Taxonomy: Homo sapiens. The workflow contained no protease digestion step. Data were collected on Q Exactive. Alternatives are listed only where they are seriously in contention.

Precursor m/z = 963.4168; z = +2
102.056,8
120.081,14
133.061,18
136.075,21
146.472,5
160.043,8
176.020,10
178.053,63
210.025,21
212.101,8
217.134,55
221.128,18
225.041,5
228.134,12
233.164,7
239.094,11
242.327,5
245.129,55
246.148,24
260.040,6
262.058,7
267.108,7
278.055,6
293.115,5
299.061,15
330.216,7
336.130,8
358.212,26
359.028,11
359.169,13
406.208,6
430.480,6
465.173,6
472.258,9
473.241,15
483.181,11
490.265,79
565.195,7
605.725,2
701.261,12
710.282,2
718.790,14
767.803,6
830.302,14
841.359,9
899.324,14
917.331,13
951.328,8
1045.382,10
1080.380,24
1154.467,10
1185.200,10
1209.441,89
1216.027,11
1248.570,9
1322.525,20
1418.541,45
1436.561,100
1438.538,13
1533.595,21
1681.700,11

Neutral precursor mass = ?
The value is 1924.819 Da, the product of (m/z − 1.00728) and 2.

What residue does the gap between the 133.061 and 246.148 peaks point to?
Between the peaks lies a gap of 113.087, matching leucine or isoleucine (L/I), for which the residue mass is 113.084.

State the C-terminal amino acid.
N, asparagine.

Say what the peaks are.
  133.061 y(1)
  246.148 y(2)
  490.265 y(4)
  483.181 b(4)
  701.261 b(6)
  830.302 b(7)
  917.331 b(8)
  1080.380 b(9)
  1209.441 b(10)
  1322.525 b(11)
  1436.561 b(12)
  718.790 b(12)²⁺
  1533.595 b(13)
  228.134 y(2)-H2O
  472.258 y(4)-H2O
  473.241 y(4)-NH3
  336.130 b(3)-H2O
  465.173 b(4)-H2O
  899.324 b(8)-H2O
  1418.541 b(12)-H2O
  710.282 b(12)-NH3²⁺
  102.056 a(1)
  212.101 internal-NP
  217.134 internal-PF-CO
  245.129 internal-PF
  267.108 internal-HE
  293.115 internal-YE
  358.212 internal-PFI
  359.169 internal-NPF
  120.081 imm. F
  136.075 imm. Y

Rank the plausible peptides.
ESHESMESYELNPFIN
How sure: 99%

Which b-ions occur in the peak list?
b4, b6, b7, b8, b9, b10, b11, b12 and b13.

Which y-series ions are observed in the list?
y1, y2 and y4.